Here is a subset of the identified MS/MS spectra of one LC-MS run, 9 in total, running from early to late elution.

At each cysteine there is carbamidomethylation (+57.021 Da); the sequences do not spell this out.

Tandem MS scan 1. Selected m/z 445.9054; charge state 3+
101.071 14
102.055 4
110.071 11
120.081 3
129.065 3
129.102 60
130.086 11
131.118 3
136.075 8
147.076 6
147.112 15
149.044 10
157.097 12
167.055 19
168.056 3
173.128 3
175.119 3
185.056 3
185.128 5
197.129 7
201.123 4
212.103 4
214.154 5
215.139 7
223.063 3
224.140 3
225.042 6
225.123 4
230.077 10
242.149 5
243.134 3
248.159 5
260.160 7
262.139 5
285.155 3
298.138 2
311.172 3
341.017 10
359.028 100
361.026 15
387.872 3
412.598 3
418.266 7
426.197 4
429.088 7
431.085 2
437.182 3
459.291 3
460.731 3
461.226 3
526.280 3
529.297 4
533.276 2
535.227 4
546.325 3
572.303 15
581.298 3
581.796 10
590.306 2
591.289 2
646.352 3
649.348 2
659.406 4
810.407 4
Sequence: GVQLQTHPNVDK
Est. probability: 99%
Other contenders: none
Identified fragments: 101.071 [immonium Q], 110.071 [immonium H], 129.102 [a2], 130.086 [y1-NH3], 147.112 [y1], 157.097 [b2], 262.139 [y2], 285.155 [b3], 311.172 [PNV internal], 426.197 [PNVD internal], 460.731 [y8-H2O(2+)], 461.226 [y8-NH3(2+)], 526.280 [y9(2+)], 572.303 [y5], 581.298 [y10-H2O(2+)], 581.796 [y10-NH3(2+)], 590.306 [y10(2+)], 810.407 [y7]

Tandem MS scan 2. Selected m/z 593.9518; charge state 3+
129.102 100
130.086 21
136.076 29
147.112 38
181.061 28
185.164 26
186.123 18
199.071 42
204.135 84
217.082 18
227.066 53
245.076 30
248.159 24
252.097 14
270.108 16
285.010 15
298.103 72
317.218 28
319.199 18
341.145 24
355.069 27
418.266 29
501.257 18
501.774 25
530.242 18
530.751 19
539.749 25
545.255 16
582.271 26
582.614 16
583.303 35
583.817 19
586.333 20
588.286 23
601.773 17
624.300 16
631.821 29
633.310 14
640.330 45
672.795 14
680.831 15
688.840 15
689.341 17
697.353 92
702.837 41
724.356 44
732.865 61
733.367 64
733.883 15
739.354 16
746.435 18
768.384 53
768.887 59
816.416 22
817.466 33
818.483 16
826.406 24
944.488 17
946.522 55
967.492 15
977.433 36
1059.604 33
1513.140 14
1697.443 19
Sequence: EDAANNYARGHYTIGK
Est. probability: 99%
Other contenders: none
Identified fragments: 129.102 [y1-H2O], 130.086 [y1-NH3], 136.076 [immonium Y], 147.112 [y1], 186.123 [y2-H2O], 204.135 [y2], 217.082 [a2], 227.066 [b2-H2O], 245.076 [b2], 298.103 [b3-H2O], 317.218 [y3], 418.266 [y4], 501.774 [y9(2+)], 583.303 [y10(2+)], 588.286 [parent-NH3(3+)], 631.821 [y11-NH3(2+)], 640.330 [y11(2+)], 672.795 [b12-H2O(2+)], 688.840 [y12-NH3(2+)], 689.341 [y12-NH3(2+)+i], 697.353 [y12(2+)], 724.356 [y13-NH3(2+)], 732.865 [y13(2+)], 733.367 [y13(2+)+i], 768.384 [y14(2+)], 768.887 [y14(2+)+i]
Looks chimeric with: KLEAAATALATK [z=2] - 248.159 [y2], 319.199 [y3], 746.435 [y8], 946.522 [y10], 1059.604 [y11]

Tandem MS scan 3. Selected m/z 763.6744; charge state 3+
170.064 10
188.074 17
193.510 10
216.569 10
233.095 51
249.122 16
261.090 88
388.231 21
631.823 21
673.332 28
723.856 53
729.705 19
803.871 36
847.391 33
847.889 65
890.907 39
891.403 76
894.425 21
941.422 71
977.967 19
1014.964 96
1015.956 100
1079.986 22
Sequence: MEFTSSCPNVSERNFDNVR
Est. probability: 90%
Other contenders: none
Identified fragments: 233.095 [a2], 249.122 [FT internal], 261.090 [b2], 388.231 [y3], 723.856 [y12(2+)], 803.871 [y13(2+)], 847.391 [y14(2+)], 847.889 [y14(2+)+i], 890.907 [y15(2+)], 891.403 [y15(2+)+i], 941.422 [y16(2+)], 1014.964 [y17(2+)]

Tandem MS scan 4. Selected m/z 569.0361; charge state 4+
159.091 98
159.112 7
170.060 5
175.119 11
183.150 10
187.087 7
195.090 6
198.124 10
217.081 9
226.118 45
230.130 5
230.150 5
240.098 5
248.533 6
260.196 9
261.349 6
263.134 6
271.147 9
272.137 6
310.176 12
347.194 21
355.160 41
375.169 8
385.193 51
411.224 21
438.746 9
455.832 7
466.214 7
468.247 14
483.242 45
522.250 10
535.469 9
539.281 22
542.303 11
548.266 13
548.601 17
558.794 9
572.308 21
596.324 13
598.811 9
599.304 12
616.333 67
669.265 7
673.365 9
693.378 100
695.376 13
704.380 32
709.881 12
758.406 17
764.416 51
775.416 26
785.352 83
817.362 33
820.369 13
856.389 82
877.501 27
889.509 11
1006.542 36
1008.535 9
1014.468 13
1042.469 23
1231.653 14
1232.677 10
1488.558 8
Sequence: RNNPSTDAWPQELAPIGHNR
Est. probability: 99%
Other contenders: none
Identified fragments: 159.091 [immonium W], 175.119 [y1], 198.124 [PQ-CO internal], 217.081 [TD internal], 226.118 [PQ internal], 272.137 [y2-NH3], 347.194 [y6(2+)], 355.160 [PQE internal], 385.193 [b3], 411.224 [y11(3+)], 466.214 [y4-NH3], 468.247 [PQEL internal], 483.242 [y4], 539.281 [PQELA internal], 558.794 [y10-H2O(2+)], 596.324 [y5], 616.333 [y11(2+)], 693.378 [y6], 764.416 [y7], 785.352 [b7], 856.389 [b8], 877.501 [y8], 1006.542 [y9], 1014.468 [a9], 1042.469 [b9], 1231.653 [y11]

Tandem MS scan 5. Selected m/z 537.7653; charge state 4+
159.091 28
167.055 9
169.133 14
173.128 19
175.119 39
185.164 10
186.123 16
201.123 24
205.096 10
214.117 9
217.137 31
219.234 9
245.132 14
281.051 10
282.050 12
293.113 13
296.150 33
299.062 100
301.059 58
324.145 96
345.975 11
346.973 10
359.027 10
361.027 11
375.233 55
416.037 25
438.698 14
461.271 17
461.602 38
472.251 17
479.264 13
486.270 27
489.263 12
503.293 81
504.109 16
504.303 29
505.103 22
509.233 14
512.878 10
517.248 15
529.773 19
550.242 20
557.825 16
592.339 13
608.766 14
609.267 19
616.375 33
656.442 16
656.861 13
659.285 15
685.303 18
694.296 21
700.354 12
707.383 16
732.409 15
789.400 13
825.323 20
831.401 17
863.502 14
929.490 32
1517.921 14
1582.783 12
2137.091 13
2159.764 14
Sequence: HWPEWGSHAQTSQIQSIR
Est. probability: 90%
Other contenders: none
Identified fragments: 159.091 [immonium W], 175.119 [y1], 296.150 [a2], 324.145 [b2], 375.233 [y3], 486.270 [y4-NH3], 503.293 [y4], 550.242 [b4], 608.766 [b10(2+)], 609.267 [b10(2+)+i], 616.375 [y5], 659.285 [b11(2+)], 694.296 [b12-NH3(2+)]

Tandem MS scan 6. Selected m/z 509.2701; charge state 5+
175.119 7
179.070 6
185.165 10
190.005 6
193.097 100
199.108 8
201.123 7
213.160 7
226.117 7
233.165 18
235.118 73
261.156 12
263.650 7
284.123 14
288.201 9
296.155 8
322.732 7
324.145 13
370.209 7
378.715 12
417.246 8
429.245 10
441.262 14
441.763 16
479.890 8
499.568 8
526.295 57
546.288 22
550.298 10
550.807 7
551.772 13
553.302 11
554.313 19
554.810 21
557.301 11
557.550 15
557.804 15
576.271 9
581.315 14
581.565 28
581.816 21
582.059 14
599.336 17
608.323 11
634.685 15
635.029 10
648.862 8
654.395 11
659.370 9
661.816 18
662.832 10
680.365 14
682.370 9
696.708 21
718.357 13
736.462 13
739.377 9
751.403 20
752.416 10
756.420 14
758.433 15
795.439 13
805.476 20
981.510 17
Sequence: GYPHWPARIDELPEGAVKPPANK
Est. probability: 90%
Other contenders: none
Identified fragments: 193.097 [a2], 261.156 [y2], 263.650 [y5(2+)], 284.123 [PEG internal], 429.245 [y4], 441.262 [y9(2+)], 526.295 [y5], 554.313 [y11(2+)], 554.810 [y11(2+)+i], 634.685 [y18(3+)], 654.395 [y6], 661.816 [b11(2+)], 696.708 [y19(3+)], 718.357 [b12(2+)]
Looks chimeric with: EVARLEAPLEELR [z=3] - 175.119 [y1], 288.201 [y2], 417.246 [y3], 546.288 [y4], 659.370 [y5], 756.420 [y6]

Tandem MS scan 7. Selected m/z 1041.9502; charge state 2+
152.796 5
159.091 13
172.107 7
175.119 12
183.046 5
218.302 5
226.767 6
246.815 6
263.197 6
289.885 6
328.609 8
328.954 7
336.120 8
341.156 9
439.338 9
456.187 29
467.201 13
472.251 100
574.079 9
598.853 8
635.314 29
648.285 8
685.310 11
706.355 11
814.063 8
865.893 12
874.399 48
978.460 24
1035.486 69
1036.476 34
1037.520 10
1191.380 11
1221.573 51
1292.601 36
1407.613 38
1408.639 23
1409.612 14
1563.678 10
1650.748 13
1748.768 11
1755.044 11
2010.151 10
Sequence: GDYPGWDAWGGNTAYPAER
Est. probability: 99%
Other contenders: none
Identified fragments: 159.091 [immonium W], 175.119 [y1], 336.120 [b3], 456.187 [PGWD internal], 472.251 [y4], 635.314 [y5], 706.355 [y6], 865.893 [y16-NH3(2+)], 874.399 [y16(2+)], 978.460 [y9], 1035.486 [y10], 1221.573 [y11], 1292.601 [y12], 1407.613 [y13], 1650.748 [y15]

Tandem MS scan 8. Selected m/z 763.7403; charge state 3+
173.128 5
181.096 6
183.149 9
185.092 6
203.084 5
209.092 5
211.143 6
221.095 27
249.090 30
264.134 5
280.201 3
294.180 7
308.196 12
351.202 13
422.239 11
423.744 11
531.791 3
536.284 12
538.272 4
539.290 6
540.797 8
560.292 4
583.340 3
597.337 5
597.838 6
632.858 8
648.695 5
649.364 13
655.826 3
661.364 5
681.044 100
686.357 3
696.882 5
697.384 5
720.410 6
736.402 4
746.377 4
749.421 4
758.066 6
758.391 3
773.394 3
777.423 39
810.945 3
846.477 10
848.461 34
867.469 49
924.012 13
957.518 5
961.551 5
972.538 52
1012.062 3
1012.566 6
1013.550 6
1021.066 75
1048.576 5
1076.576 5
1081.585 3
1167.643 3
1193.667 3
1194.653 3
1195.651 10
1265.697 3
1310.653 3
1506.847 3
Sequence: M[+15.9949]TPPLPARVDFSLAGALNAGFK
Est. probability: 99%
Other contenders: none
Identified fragments: 183.149 [PL-CO internal], 185.092 [b2-CH4SO], 211.143 [PL internal], 221.095 [a2], 249.090 [b2], 294.180 [y2], 308.196 [PPL internal], 351.202 [y3], 422.239 [y4], 536.284 [y5], 538.272 [b5-H2O], 539.290 [PARVD internal], 648.695 [y19(3+)], 649.364 [y6], 655.826 [b12-H2O(2+)], 681.044 [y20(3+)], 686.357 [PARVDF internal], 720.410 [y7], 758.066 [parent-NH3(3+)], 777.423 [y8], 848.461 [y9], 867.469 [y17(2+)], 924.012 [y18(2+)], 961.551 [y10], 972.538 [y19(2+)], 1012.062 [y20-H2O(2+)], 1012.566 [y20-H2O(2+)+i], 1021.066 [y20(2+)], 1048.576 [y11], 1195.651 [y12]

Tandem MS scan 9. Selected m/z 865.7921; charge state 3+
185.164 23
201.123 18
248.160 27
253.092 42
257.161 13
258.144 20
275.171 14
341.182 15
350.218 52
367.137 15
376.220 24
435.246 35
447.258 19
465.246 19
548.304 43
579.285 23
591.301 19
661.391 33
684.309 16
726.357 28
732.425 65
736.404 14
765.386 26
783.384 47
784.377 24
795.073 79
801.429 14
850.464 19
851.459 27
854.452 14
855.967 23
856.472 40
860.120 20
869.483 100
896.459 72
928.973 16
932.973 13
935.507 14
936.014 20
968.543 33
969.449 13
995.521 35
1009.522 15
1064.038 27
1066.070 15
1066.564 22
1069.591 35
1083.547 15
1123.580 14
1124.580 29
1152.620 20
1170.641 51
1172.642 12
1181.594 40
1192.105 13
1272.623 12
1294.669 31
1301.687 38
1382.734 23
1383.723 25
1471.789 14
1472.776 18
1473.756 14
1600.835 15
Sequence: VIHDNFGIVEGLMTTVHAITATQK
Est. probability: 99%
Other contenders: none
Identified fragments: 185.164 [a2], 201.123 [TV internal], 253.092 [HD internal], 257.161 [y2-H2O], 258.144 [y2-NH3], 275.171 [y2], 350.218 [b3], 367.137 [HDN internal], 376.220 [y3], 435.246 [y8(2+)], 447.258 [y4], 465.246 [b4], 548.304 [y5], 579.285 [b5], 591.301 [b11(2+)], 661.391 [y6], 726.357 [b6], 732.425 [y7], 736.404 [y14(2+)], 783.384 [b7], 795.073 [y22(3+)], 850.464 [y16(2+)], 851.459 [y8-H2O], 860.120 [parent-NH3(3+)], 869.483 [y8], 896.459 [b8], 935.507 [y18(2+)], 936.014 [y18(2+)+i], 968.543 [y9], 995.521 [b9], 1066.070 [y20(2+)], 1066.564 [y20(2+)+i], 1069.591 [y10], 1123.580 [y21(2+)], 1124.580 [b10], 1152.620 [y11-H2O], 1170.641 [y11], 1181.594 [b11], 1192.105 [y22(2+)], 1294.669 [b12], 1301.687 [y12], 1471.789 [y14], 1600.835 [y15]

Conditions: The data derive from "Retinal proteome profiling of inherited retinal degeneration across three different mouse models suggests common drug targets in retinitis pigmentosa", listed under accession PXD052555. The sample under study is from Mus musculus. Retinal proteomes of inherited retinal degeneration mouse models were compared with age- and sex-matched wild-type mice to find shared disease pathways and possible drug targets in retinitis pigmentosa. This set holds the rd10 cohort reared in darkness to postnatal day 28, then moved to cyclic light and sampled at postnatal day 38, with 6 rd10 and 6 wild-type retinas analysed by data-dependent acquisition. The protein sample was treated with trypsin for digestion. MS instrument: Q Exactive | fragmentation: HCD.